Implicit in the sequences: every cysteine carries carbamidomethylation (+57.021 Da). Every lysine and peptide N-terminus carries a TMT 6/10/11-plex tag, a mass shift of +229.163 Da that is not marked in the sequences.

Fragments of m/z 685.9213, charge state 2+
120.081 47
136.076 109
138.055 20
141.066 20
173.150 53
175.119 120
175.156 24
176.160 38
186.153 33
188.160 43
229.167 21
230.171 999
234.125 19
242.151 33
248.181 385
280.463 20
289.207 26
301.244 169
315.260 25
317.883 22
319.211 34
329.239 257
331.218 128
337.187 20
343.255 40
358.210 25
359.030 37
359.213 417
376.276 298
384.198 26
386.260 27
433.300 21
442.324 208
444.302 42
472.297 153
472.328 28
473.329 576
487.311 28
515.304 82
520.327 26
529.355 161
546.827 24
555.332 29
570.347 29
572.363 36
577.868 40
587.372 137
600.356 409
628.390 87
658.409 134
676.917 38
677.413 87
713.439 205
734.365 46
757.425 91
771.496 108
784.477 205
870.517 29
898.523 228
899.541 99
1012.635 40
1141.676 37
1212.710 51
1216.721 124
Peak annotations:
376.276	y(1) +K
473.329	y(2) +P
587.372	y(3) +N
658.409	y(4) +A
771.496	y(5) +L
343.255	b(1) +I
472.297	b(2) +E
600.356	b(3) +Q
713.439	b(4) +L
784.477	b(5) +A
898.523	b(6) +N
570.347	y(3)-NH3
315.260	a(1)
444.302	a(2)
572.363	a(3)
676.917	precursor-H2O(2+)
677.413	precursor-NH3(2+)
230.171	whole tag
Suggested sequence: IEQLANPK
Confidence in the match: firm, 99%
Alternative assignments: none
Mods: only the fixed ones
Share of listed intensity explained: 52%
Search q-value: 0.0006
Protein match: Sodium- and chloride-dependent transporter XTRP3 (SLC6A20, Q9NP91)
Residues: 232-239
Organism: Homo sapiens
Neutral mass: 1369.828 Da
Stretches of unproven order: none

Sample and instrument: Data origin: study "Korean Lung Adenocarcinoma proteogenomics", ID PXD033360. Species of origin: Homo sapiens. The sample: material: lung tissue; clinical group: never-smoker lung adenocarcinoma without EGFR or ALK alteration; extract: tryptic peptides, high-pH reversed-phase fraction, global proteome; fraction: 24. Enzyme: trypsin. MS instrument: Q Exactive | fragmentation: HCD.